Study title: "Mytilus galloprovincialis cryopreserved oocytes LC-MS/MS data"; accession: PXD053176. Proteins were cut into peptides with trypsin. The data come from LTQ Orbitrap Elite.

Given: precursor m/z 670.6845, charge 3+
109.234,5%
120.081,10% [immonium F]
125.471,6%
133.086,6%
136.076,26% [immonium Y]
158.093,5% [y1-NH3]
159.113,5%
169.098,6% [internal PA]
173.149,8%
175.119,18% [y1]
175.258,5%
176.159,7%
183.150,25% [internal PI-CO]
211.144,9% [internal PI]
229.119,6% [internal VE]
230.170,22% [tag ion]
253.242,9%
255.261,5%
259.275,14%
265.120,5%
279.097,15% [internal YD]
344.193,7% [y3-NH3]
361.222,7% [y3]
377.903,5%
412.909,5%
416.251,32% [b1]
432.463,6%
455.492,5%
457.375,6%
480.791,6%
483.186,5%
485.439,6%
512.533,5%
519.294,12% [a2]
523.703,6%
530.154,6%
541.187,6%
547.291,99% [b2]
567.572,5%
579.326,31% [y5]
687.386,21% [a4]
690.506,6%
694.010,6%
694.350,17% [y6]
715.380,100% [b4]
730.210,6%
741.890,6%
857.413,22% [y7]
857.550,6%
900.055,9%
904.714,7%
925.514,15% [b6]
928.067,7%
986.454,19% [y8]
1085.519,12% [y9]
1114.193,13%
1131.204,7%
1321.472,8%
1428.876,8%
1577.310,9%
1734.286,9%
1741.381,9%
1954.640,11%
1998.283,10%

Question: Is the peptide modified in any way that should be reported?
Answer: Yes, report a TMT 6/10/11-plex tag on the N-terminus.

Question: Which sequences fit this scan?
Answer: (tmt)-WMPAPIVEYDAFSVR, probability 99%